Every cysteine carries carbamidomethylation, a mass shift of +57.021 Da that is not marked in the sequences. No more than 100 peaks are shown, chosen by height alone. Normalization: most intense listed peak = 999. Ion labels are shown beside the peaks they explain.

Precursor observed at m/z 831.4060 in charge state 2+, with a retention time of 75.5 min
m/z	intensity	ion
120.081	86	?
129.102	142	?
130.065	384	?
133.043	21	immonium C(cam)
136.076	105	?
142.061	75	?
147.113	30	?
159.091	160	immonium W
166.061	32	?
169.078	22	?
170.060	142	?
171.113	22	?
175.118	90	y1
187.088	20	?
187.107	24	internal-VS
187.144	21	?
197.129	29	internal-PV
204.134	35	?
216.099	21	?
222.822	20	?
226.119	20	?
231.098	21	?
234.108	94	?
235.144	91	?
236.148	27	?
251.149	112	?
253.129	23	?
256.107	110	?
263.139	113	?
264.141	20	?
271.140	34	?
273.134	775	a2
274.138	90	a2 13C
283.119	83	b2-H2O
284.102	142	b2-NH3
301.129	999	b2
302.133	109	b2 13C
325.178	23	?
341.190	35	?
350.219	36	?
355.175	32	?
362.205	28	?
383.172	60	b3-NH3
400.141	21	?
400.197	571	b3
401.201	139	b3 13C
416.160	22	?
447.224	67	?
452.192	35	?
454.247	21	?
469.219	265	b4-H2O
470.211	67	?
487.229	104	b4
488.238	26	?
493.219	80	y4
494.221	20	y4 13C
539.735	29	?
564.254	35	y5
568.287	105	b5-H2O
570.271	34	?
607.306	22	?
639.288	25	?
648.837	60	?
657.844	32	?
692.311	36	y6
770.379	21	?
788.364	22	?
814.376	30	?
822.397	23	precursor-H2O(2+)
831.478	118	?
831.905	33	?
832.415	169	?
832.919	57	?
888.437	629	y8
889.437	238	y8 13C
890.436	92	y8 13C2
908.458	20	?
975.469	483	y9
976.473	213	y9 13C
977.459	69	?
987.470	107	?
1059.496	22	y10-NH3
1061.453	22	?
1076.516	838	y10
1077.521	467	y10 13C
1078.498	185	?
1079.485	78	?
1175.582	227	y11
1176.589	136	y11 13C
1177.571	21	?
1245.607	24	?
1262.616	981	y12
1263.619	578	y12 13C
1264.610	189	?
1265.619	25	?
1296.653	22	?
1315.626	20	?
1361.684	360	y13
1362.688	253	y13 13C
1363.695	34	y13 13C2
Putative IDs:
#1 NWVSVTSPVQASACR [99%]
Formula: C70H112N22O23S; Calculated monoisotopic mass: 1660.7991 Da; Bond coverage: 10 of 14; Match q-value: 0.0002; Species: Homo sapiens; Order not fixed by the main ion series: N1-W2, P8-V9, S12-C14

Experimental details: Proteins were proteolysed with trypsin.